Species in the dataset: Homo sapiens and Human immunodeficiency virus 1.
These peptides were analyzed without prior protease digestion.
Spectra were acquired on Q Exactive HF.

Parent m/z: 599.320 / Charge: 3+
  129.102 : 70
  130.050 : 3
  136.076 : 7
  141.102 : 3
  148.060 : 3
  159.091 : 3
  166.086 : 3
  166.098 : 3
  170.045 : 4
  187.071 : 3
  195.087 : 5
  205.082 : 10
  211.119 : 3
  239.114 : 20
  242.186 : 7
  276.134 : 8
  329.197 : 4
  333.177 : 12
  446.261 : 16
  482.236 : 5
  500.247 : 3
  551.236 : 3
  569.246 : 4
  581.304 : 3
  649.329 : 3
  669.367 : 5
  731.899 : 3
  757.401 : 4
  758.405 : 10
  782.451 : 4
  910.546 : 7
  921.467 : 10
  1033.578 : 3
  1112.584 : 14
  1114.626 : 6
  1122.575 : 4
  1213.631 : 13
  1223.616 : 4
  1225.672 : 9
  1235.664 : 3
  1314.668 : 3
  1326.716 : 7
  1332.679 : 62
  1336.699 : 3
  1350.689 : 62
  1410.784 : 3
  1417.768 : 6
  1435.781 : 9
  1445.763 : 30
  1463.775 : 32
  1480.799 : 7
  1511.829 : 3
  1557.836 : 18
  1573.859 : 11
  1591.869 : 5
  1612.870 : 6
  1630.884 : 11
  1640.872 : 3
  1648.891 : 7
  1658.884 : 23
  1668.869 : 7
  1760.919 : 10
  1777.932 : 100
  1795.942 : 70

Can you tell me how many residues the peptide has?
Length: 16 residues.

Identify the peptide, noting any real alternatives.
HTGSWIGLRNLDLKGE
Confidence: 99%

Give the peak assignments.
{"y1-H2O": 130.050, "y1": 148.060, "immonium W": 159.091, "y2-H2O": 187.071, "y2": 205.082, "a2": 211.119, "b2": 239.114, "LK internal": 242.186, "y3": 333.177, "y4": 446.261, "b5-H2O": 551.236, "b5": 569.246, "y10": 1114.626, "b10": 1122.575, "b11": 1235.664, "b12-H2O": 1332.679, "b12": 1350.689, "a13": 1435.781, "b13-H2O": 1445.763, "b13": 1463.775, "y14": 1557.836, "b14-H2O": 1573.859, "b14": 1591.869, "b15-H2O": 1630.884, "y15-H2O": 1640.872, "b15": 1648.891, "y15": 1658.884, "precursor": 1795.942}

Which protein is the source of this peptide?
Low affinity immunoglobulin epsilon Fc receptor (FCER2, P06734, Homo sapiens), residues 216 to 231.

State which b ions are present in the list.
b2, b5, b10, b11, b12, b13, b14 and b15.